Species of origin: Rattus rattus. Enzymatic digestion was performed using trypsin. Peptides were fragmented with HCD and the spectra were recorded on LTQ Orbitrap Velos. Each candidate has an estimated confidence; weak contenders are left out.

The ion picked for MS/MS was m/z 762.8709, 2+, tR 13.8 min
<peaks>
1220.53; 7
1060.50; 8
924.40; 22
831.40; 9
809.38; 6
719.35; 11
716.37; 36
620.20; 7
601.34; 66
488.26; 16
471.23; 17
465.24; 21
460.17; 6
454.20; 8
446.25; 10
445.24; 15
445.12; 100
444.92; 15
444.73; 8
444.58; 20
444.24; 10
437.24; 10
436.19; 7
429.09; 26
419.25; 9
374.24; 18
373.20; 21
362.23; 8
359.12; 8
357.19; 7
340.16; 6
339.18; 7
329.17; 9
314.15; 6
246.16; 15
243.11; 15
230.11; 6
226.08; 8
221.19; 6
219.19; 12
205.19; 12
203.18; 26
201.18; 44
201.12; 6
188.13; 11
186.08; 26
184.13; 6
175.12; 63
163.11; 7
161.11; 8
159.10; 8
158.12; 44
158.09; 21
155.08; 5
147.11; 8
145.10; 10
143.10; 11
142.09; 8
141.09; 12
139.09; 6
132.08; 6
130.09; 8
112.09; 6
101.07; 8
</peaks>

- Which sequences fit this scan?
  (itraq8)-C(cam)TQDDINQAR (prob. 0.99)

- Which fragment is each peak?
  m/z 601.34: y5
m/z 175.12: y1
m/z 716.37: y6
m/z 924.40: b5
m/z 465.24: b1
m/z 158.09: y1-NH3
m/z 471.23: y4-NH3
m/z 488.26: y4
m/z 246.16: y2
m/z 437.24: a1
m/z 831.40: y7
m/z 359.12: QDD internal
m/z 101.07: Q immonium
m/z 1060.50: y9
m/z 357.19: y3-NH3
m/z 809.38: b4
m/z 314.15: NQA internal
m/z 460.17: TQDD internal
m/z 112.09: R-NH3 immonium

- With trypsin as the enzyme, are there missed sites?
  It has none.

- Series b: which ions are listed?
  b1, b4 and b5.